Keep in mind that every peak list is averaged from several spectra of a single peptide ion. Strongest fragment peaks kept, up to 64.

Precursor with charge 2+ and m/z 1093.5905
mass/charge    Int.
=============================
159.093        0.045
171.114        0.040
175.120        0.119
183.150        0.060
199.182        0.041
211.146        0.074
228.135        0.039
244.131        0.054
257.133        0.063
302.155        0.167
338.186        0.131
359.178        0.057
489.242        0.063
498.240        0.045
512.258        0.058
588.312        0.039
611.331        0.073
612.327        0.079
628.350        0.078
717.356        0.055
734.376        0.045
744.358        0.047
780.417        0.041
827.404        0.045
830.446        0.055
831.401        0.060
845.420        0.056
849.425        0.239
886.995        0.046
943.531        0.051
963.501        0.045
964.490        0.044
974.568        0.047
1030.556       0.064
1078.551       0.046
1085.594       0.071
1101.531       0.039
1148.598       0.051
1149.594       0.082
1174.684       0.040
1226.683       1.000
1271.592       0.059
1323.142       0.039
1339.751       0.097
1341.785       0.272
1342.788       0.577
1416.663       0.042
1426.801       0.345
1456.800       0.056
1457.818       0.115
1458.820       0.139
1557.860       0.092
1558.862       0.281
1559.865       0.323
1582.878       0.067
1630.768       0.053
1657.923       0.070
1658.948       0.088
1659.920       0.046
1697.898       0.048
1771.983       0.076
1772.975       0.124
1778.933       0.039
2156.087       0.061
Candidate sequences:
1) GLMLN(deam)VTDPASIESVLEKIR 0.85
PTMs: deamidation on N5
Formula: C95H164N24O32S
Calculated mass: 2185.1664 Da
Source protein: 3-oxoacyl-[acyl-carrier-protein] reductase FabG (fabG, P0AEK2)
Residues: 55-74
Organism: Escherichia coli
Order taken from the database: G1-L2, L4-V6, P9-I19
Annotated peaks:
m/z 1341.785: y_12
m/z 302.155: b_3
m/z 175.120: y_1
m/z 1557.860: y_14
m/z 611.331: b_6-18
m/z 512.258: b_5-18
m/z 845.420: b_8
m/z 1456.800: y_13
m/z 827.404: b_8-18
m/z 171.114: b_2

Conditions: Sample organism: Escherichia coli. Fragmentation used: HCD.